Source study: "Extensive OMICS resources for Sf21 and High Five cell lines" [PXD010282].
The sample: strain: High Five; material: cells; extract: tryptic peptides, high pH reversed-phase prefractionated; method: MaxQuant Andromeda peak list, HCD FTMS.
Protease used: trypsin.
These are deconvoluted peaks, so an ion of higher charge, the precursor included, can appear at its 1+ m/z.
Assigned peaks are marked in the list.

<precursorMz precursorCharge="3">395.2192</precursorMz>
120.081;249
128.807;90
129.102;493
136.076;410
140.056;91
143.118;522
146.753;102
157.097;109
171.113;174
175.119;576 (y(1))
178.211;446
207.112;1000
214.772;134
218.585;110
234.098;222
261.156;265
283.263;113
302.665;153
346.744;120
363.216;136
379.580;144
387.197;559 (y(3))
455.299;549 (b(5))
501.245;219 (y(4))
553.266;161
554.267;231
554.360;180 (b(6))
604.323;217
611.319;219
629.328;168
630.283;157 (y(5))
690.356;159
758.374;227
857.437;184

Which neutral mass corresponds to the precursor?
Evaluating 3 × (m/z − 1.00728) gives 1182.636 Da.

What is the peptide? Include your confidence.
KAVGVVENPDR
Confidence: almost certain

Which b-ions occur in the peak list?
b5 and b6.

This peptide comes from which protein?
Large ribosomal subunit protein eL28 (RpL28, Q962T2, Spodoptera frugiperda), residues 49 to 59; the same sequence is also encoded elsewhere (other genes: 2).

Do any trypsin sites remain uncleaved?
Yes: after K1 (1 in all).